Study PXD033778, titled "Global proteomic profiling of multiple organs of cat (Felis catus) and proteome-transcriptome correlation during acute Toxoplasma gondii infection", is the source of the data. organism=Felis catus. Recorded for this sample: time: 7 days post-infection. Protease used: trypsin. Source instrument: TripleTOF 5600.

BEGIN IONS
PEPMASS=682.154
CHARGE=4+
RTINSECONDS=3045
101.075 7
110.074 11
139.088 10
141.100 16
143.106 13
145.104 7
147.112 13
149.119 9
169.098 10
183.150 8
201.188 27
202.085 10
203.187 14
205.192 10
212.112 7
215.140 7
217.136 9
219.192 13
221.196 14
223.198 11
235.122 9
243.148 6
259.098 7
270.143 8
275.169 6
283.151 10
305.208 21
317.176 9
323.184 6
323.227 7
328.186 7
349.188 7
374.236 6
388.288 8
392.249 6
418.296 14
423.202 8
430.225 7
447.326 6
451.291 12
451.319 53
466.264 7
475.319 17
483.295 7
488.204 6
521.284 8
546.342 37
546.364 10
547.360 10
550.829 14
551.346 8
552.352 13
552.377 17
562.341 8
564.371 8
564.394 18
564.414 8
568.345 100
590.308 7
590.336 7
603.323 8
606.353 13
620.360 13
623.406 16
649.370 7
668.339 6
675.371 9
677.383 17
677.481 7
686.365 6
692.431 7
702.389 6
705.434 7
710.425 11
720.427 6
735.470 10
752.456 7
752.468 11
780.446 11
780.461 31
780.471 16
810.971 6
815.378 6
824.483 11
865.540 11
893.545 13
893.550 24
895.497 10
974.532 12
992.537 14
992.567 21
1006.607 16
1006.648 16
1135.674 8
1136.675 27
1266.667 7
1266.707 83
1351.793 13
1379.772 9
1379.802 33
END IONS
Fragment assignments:
H immonium	110.074
b1+	418.296
y1+	451.319
b2+	546.364
y2+	552.377
b7++	568.345
y3+	623.406
y4-H2O+	692.431
y4+	710.425
a4+	752.468
b4+	780.471
b11++	810.971
y5+	824.483
b5+	893.550
y7+	992.567
b6+	1006.648
b7+	1135.674
b8+	1266.707
b9+	1379.802
Proposed sequence: [iTRAQ8plex]-LQPHLLEMLIQLPANSATK[iTRAQ8plex]
Confidence: 99%
Modified residues: an iTRAQ 8-plex tag on the N-terminus and an iTRAQ 8-plex tag on K19 | Intensity explained: 36% | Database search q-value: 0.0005 | Species: Felis catus | Residues the ladder does not order: P3-H4, I10-Q11, P13-A14